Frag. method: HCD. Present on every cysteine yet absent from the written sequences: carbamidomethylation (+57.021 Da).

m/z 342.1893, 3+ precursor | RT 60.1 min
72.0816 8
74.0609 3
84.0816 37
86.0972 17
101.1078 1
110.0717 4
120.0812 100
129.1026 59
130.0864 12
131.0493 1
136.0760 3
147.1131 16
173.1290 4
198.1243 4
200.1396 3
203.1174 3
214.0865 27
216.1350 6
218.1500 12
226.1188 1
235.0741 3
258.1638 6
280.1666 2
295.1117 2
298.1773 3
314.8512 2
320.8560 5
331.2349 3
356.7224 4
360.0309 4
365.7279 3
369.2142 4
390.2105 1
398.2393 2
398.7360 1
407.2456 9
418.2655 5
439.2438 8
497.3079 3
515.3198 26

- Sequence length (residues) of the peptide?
  Length: 9 residues.

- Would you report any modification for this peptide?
  Reportable modification: yes; oxidation on M2.

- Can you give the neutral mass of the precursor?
  Neutral mass: 1023.546 Da; formula: (m/z − 1.00728) × 3.

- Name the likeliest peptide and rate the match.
  * FM[Oxidation]SKPSIAK (99%)

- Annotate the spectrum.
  {"74.0609": "y1++", "84.0816": "imm. K-NH3", "86.0972": "imm. L/I", "101.1078": "imm. K", "120.0812": "imm. F", "129.1026": "y1-H2O", "130.0864": "y1-NH3", "147.1131": "y1", "198.1243": "internal SK-H2O", "200.1396": "y2-H2O", "216.1350": "internal SK", "218.1500": "y2", "235.0741": "internal M[Oxidation]S", "258.1638": "y5++", "280.1666": "internal PSI-H2O", "295.1117": "b2", "298.1773": "internal PSI", "320.8560": "p-CH4SO+++", "331.2349": "y3", "356.7224": "y7-H2O++", "365.7279": "y7++", "369.2142": "internal PSIA", "407.2456": "y8-CH4SO++", "418.2655": "y4", "439.2438": "y8++", "497.3079": "y5-H2O", "515.3198": "y5"}